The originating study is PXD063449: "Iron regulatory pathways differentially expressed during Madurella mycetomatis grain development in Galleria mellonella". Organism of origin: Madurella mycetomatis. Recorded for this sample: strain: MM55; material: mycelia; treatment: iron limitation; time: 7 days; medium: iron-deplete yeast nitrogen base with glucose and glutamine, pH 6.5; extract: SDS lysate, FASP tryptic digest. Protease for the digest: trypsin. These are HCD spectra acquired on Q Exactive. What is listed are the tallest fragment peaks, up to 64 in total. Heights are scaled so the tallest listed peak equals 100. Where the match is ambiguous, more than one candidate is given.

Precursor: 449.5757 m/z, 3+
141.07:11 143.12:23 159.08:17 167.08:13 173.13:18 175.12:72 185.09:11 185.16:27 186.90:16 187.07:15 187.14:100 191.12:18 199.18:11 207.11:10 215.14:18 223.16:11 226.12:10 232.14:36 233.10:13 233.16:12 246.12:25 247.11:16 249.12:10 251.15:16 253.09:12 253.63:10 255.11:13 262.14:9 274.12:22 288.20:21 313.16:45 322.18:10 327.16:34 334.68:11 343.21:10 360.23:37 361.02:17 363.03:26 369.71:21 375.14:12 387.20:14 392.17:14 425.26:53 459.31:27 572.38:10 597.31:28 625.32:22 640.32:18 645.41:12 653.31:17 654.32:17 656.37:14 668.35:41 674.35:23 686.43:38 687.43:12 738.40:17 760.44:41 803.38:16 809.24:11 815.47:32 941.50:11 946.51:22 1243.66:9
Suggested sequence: TLGEMENLVGKR
Confidence in the match: high, 99%
Modified residues: none; From protein: Xanthine phosphoribosyltransferase 1 (MMYC01_209652, A0A175VQH6); Residues: 96-107; Protein's organism: Madurella mycetomatis; Order not shown by the fragments: T1-L2, G3-E4, N7-L8, G10-K11
Explained peaks:
187.14 → a2
175.12 → y1
686.43 → y6
360.23 → y3
815.47 → y7
459.31 → y4
946.51 → y8
215.14 → b2
375.14 → internal MEN
343.21 → y3-NH3